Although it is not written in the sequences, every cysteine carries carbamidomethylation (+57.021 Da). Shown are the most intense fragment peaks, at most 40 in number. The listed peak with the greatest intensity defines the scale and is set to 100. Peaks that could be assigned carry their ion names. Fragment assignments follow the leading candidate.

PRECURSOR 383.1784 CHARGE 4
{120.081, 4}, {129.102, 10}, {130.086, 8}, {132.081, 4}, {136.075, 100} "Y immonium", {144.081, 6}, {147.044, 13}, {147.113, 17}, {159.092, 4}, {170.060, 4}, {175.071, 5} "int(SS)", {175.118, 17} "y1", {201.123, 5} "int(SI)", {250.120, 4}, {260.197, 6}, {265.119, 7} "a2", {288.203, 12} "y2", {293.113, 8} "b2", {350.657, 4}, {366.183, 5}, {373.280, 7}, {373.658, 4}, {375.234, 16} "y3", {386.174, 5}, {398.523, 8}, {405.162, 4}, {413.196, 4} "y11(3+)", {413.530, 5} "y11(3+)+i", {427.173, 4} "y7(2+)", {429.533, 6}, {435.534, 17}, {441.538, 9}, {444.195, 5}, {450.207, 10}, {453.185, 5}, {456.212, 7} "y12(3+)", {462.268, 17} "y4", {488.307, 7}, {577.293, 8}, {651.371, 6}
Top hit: YEASILTHDSSIR and a calcium ion in place of two protons (+37.947 Da), position not fixed by the fragments
Chance of being right: 90%
Protein match: Fibrinogen gamma chain (FGG, P02679) | Protein positions: 122-134 | Taxon: Homo sapiens | Neutral mass: 1528.684 Da

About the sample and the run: The biological material was derived from Homo sapiens. Conditions of this sample: material: L-PRF conditioned medium; extract: conditioned medium, 3 kDa ultrafiltration. The digest was prepared with trypsin. Instrument and fragmentation method: LTQ Orbitrap Elite, HCD.